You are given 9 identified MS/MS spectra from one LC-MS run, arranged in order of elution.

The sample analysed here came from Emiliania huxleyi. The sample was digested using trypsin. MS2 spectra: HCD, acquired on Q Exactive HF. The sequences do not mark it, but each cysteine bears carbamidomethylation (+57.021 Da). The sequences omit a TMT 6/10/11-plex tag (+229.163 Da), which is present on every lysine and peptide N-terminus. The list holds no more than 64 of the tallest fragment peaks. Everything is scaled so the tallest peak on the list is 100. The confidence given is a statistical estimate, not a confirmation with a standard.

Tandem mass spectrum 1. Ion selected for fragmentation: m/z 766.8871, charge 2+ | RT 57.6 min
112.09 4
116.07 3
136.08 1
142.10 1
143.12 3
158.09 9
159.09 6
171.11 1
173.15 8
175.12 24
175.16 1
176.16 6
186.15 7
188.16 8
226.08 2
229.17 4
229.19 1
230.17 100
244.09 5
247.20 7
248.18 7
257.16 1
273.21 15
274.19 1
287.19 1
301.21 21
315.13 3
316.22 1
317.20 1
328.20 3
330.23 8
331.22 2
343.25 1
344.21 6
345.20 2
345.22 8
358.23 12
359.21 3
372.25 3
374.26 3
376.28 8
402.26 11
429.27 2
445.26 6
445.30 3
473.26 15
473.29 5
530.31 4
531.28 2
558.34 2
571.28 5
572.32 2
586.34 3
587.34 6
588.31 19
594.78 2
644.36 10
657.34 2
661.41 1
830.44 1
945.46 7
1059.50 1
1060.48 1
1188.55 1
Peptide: ATAGGGWDNEAVR
Posterior probability: 0.99
Could also be: none found
Precursor error: +0.9 ppm
Matched intensity: 64%
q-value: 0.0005
Peak labels:
112.09 imm R-NH3
158.09 y1-NH3
159.09 imm W
175.12 y1
230.17 whole tag
257.16 y2-NH3
273.21 a1
274.19 y2
301.21 b1
315.13 internal NEA
328.20 y3-NH3
345.22 y3
374.26 a2
402.26 b2
445.30 a3
473.29 b3
530.31 b4
571.28 y5-NH3
587.34 b5
588.31 y5
644.36 b6
830.44 b7
945.46 b8
1059.50 b9
1060.48 y10
1188.55 b10

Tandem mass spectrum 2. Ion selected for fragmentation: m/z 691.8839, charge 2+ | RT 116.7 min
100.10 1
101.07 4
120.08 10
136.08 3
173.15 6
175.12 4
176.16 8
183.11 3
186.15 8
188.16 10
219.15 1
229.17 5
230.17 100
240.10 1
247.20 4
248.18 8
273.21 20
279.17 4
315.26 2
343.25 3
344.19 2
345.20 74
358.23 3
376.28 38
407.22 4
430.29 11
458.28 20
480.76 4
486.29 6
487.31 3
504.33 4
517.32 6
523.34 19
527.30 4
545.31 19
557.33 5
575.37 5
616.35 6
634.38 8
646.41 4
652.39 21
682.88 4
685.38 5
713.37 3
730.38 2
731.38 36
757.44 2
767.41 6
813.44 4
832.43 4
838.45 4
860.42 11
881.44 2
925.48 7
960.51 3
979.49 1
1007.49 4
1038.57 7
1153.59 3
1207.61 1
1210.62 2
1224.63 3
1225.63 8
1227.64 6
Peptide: DLSADEFK
Posterior probability: 0.99
Could also be: none found
Precursor error: +2.7 ppm
Matched intensity: 71%
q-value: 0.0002
Peak labels:
120.08 imm F
230.17 whole tag
345.20 b1
376.28 y1
430.29 a2
458.28 b2
517.32 a3
523.34 y2
527.30 b3-H2O
545.31 b3
616.35 b4
634.38 y3-H2O
652.39 y3
682.88 precursor-H2O++
713.37 b5-H2O
731.38 b5
767.41 y4
832.43 a6
838.45 y5
860.42 b6
925.48 y6
979.49 a7
1007.49 b7
1038.57 y7

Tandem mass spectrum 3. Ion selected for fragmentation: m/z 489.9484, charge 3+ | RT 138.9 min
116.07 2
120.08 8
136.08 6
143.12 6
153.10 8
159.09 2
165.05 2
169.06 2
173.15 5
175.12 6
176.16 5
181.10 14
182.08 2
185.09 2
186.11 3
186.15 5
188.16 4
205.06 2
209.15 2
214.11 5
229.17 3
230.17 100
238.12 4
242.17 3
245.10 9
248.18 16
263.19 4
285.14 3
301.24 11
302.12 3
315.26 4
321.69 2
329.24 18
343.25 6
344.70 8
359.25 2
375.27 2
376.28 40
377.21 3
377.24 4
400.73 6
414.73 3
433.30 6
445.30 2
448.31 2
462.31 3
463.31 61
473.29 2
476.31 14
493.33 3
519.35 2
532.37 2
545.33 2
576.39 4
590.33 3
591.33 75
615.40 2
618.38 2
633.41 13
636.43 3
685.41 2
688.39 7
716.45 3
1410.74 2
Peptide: VFDPM(+15.99)GLSK
Posterior probability: 0.99
Could also be: none found
Precursor error: +1.7 ppm
Matched intensity: 67%
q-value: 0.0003
Peak labels:
120.08 imm F
205.06 internal M(+15.99)G
230.17 whole tag
245.10 internal PM(+15.99)
301.24 a1
302.12 internal PM(+15.99)G
329.24 b1
359.25 y1-NH3
376.28 y1
445.30 y2-H2O
448.31 a2
463.31 y2
476.31 b2
576.39 y3
591.33 b3
615.40 y4-H2O
633.41 y4
688.39 b4
716.45 y5-CH4SO

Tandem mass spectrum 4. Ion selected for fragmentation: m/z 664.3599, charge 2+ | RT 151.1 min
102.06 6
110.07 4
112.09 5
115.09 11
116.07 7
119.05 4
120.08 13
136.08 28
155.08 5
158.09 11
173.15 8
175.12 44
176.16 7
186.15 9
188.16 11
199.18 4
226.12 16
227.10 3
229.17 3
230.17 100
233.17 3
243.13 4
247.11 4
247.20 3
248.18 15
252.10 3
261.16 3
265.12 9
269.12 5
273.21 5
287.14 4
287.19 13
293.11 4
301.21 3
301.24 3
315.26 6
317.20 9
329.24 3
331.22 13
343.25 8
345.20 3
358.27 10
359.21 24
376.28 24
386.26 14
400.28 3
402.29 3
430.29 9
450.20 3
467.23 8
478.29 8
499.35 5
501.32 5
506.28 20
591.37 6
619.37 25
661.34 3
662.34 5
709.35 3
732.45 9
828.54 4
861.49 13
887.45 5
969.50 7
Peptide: EFLLEYER
Posterior probability: 0.99
Could also be: none found
Precursor error: +2.3 ppm
Matched intensity: 55%
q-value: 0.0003
Peak labels:
102.06 imm E
112.09 imm R-NH3
120.08 imm F
136.08 imm Y
158.09 y1-NH3
175.12 y1
230.17 whole tag
287.14 y2-NH3
331.22 a1
359.21 b1
450.20 y3-NH3
467.23 y3
478.29 a2
506.28 b2
591.37 a3
619.37 b3
709.35 y5
732.45 b4
861.49 b5
969.50 y7

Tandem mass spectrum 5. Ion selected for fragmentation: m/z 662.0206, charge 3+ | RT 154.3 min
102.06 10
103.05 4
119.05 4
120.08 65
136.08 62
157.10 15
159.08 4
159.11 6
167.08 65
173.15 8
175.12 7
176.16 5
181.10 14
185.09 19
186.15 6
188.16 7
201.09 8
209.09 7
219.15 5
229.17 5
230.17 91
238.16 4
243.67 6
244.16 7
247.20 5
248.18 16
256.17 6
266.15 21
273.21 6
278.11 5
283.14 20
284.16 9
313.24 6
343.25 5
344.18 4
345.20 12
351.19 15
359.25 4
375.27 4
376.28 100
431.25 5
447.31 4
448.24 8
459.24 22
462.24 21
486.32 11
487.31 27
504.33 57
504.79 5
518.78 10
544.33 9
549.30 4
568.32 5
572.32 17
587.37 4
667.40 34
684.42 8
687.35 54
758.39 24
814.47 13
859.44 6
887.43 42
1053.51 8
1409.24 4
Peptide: DNLDAEPSVFYQK
Posterior probability: 0.99
Could also be: none found
Precursor error: +2.2 ppm
Matched intensity: 76%
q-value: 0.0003
Peak labels:
102.06 imm E
120.08 imm F
136.08 imm Y
157.10 internal PS-CO
167.08 internal PS-H2O
185.09 internal PS
201.09 internal AE
230.17 whole tag
244.16 y2-NH3++
266.15 internal PSV-H2O
284.16 internal PSV
345.20 b1
359.25 y1-NH3
376.28 y1
431.25 a2
459.24 b2
486.32 y2-H2O
487.31 y2-NH3
504.33 y2
544.33 a3
572.32 b3
667.40 y3
687.35 b4
758.39 b5
814.47 y4
859.44 a6
887.43 b6
1053.51 b8-H2O

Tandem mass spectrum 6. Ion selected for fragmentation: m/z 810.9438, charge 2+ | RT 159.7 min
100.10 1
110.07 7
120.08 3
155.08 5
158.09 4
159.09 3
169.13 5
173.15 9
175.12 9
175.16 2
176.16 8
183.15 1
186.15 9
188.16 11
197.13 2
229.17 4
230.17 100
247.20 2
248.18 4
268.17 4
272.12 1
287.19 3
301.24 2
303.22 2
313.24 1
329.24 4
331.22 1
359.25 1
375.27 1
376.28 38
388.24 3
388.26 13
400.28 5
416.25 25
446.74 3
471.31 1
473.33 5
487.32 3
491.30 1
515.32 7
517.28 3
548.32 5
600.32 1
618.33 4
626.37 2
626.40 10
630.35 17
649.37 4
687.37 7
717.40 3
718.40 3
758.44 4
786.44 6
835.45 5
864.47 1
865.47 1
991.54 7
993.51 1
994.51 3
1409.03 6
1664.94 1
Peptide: WVDGVWTGDK
Posterior probability: 0.99
Could also be: none found
Precursor error: +1.1 ppm
Matched intensity: 61%
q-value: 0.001
Peak labels:
159.09 imm W
230.17 whole tag
272.12 internal VDG
359.25 y1-NH3
376.28 y1
388.26 a1
416.25 b1
487.32 a2
491.30 y2
515.32 b2
548.32 y3
630.35 b3
649.37 y4
687.37 b4
758.44 a5
786.44 b5
835.45 y5
991.54 y7

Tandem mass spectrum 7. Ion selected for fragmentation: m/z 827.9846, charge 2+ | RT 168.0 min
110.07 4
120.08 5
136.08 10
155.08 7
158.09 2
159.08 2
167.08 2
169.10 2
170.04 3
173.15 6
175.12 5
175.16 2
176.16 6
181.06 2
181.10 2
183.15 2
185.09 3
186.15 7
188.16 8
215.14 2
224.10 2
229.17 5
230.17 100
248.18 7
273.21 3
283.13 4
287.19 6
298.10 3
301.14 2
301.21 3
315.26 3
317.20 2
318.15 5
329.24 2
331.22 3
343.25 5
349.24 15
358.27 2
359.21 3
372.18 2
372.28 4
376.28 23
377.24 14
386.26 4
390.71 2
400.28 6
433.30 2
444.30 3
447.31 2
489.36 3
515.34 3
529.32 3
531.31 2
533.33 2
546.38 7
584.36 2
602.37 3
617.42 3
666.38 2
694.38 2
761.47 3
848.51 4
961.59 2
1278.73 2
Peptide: FPGYLSGSAGLK
Posterior probability: 0.99
Could also be: none found
Precursor error: +3.1 ppm
Matched intensity: 57%
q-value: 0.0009
Peak labels:
120.08 imm F
136.08 imm Y
230.17 whole tag
318.15 internal PGY
349.24 a1
358.27 y1-H2O
376.28 y1
377.24 b1
489.36 y2
531.31 b3
546.38 y3
617.42 y4
666.38 a4
694.38 b4
761.47 y6
848.51 y7
961.59 y8
1278.73 y11

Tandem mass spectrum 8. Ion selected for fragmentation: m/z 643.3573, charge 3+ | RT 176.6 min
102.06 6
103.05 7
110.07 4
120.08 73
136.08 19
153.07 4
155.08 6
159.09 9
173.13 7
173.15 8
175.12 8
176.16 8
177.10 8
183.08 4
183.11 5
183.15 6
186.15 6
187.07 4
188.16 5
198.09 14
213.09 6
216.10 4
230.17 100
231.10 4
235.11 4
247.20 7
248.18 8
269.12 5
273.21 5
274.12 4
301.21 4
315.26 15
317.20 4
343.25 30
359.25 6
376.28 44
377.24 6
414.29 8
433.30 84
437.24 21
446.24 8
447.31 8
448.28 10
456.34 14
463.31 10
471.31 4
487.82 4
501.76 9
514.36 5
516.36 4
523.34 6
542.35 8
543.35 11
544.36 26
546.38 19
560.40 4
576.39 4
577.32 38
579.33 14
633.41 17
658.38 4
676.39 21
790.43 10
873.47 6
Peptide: FAEVNTEAGFSLGK
Posterior probability: 0.99
Could also be: none found
Precursor error: +2.3 ppm
Matched intensity: 53%
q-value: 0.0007
Peak labels:
102.06 imm E
120.08 imm F
230.17 whole tag
359.25 y1-NH3
376.28 y1
377.24 b1
433.30 y2
448.28 b2
546.38 y3
577.32 b3
633.41 y4
658.38 b4-H2O
676.39 b4
790.43 b5
873.47 b6-H2O

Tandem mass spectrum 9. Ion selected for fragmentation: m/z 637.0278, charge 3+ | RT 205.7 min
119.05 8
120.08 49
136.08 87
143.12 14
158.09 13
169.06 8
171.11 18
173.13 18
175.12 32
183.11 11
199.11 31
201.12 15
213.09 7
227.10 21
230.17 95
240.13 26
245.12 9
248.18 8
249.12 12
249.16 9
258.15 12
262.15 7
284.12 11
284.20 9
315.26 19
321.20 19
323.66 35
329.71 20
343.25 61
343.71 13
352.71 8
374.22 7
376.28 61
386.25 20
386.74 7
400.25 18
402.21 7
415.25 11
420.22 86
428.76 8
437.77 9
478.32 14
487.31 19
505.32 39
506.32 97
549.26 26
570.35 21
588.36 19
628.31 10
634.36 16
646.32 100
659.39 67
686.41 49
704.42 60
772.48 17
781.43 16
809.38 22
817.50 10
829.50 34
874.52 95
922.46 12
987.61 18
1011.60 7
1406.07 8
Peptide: LYPTIGLLYPEGTSR
Posterior probability: 0.99
Could also be: none found
Precursor error: +2.9 ppm
Matched intensity: 62%
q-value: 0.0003
Peak labels:
136.08 imm Y
143.12 internal IG-CO
158.09 y1-NH3
171.11 internal IG
175.12 y1
199.11 internal PT
227.10 internal PE
230.17 whole tag
245.12 y2-NH3
262.15 y2
284.12 internal PEG
284.20 internal IGL
315.26 a1
323.66 y6++
343.25 b1
402.21 y4-H2O
420.22 y4
478.32 a2
506.32 b2
549.26 y5
628.31 y6-H2O
646.32 y6
686.41 b4-H2O
704.42 b4
809.38 y7
817.50 b5
874.52 b6
922.46 y8
987.61 b7
Probable second peptide in the scan: GSLTALGVTVFEEK [z=3] - b2 374.22, y1 376.28, b3 487.31, y2 505.32, b4 588.36, y3 634.36, b5 659.39, b6 772.48, y4 781.43, b7 829.50